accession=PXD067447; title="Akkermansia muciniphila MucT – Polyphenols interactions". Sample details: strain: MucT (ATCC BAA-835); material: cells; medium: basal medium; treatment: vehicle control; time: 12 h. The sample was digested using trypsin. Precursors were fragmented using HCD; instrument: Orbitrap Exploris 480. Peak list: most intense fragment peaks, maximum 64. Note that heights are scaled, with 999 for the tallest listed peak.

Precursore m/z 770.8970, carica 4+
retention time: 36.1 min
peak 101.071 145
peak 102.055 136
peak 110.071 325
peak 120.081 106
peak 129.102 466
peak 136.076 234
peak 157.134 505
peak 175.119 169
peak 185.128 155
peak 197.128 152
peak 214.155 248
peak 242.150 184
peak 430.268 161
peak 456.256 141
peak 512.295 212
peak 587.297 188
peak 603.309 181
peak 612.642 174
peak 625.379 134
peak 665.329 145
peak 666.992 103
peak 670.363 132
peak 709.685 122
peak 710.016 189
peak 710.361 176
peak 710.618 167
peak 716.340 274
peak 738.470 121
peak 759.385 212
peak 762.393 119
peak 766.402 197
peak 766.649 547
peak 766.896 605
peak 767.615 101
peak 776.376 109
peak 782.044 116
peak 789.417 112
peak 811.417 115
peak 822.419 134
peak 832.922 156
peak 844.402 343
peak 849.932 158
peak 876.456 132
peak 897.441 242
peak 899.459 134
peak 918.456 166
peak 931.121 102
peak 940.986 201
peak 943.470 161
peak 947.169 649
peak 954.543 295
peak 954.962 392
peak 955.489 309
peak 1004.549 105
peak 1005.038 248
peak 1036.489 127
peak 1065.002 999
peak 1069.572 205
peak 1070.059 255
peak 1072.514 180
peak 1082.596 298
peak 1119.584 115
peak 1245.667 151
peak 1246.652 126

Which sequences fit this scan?
1) RAEVMEQVEKEIQQHYQSELISHIR	secure

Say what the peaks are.
101.071: immonium Q
102.055: immonium E
110.071: immonium H
136.076: immonium Y
175.119: y1
214.155: internal IQ-CO
242.150: internal IQ
456.256: b4
512.295: y4
587.297: b5
612.642: b15(3+)
625.379: y5
665.329: b11(2+)
666.992: b16(3+)
670.363: y16(3+)
709.685: b17(3+)
710.016: b17(3+) M+1
716.340: b6
738.470: y6
766.402: parent-H2O(4+)
766.649: parent-NH3(4+)
766.896: parent-NH3(4+) M+1
811.417: y13-NH3(2+)
844.402: b7
849.932: b14(2+)
876.456: y14(2+)
918.456: b15(2+)
940.986: y15(2+)
943.470: b8
954.543: y8
1005.038: y16(2+)
1069.572: y17(2+)
1072.514: b9
1082.596: y9
1245.667: y10

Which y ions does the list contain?
y1, y4, y5, y6, y8, y9, y10, y14, y15, y16 and y17.